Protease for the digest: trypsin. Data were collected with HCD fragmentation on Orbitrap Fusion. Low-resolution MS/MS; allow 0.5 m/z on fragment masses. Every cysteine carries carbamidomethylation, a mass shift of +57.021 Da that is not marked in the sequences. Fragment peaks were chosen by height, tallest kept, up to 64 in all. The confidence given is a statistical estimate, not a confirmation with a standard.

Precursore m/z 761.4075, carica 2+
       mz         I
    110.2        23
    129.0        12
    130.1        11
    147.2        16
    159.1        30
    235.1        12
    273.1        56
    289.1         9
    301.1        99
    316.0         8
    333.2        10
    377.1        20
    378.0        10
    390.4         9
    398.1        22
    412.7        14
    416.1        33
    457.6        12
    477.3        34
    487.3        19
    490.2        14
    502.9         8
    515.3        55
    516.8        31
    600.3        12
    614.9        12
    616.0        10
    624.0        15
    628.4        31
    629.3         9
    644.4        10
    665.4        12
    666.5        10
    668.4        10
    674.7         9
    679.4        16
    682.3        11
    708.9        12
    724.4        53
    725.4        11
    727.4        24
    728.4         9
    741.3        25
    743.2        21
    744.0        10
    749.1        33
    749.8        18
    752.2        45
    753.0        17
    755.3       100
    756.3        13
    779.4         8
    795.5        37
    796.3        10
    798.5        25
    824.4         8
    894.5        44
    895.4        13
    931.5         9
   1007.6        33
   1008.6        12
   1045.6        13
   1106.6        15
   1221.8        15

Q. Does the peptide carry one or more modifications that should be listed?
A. No reportable modification.

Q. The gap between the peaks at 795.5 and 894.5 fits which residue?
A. Delta = 99.0; match: valine (V) (residue mass 99.1).

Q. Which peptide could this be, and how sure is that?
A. HYDVIVAPHITEK
Conf.: secure, 99%
Could also be: -

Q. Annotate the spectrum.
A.
* 147.2 = y1 +K
* 377.1 = y3 +TE
* 490.2 = y4 +I
* 724.4 = y6 +PH
* 795.5 = y7 +A
* 894.5 = y8 +V
* 1007.6 = y9 +I
* 1106.6 = y10 +V
* 1221.8 = y11 +D
* 301.1 = b2 +HY
* 416.1 = b3 +D
* 515.3 = b4 +V
* 628.4 = b5 +I
* 727.4 = b6 +V
* 798.5 = b7 +A
* 516.8 = b9^2 +PH
* 624.0 = b11^2 +IT
* 129.0 = y1-H2O
* 398.1 = b3-H2O
* 273.1 = a2
* 487.3 = a4
* 600.3 = a5
* 752.2 = p-H2O^2
* 629.3 = b5 iso1
* 725.4 = y6 iso1
* 728.4 = b6 iso1
* 796.3 = y7 iso1
* 1008.6 = y9 iso1

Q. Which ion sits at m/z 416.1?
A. m/z 416.1 is b3: the first 3 residues (HYD), charge 1+.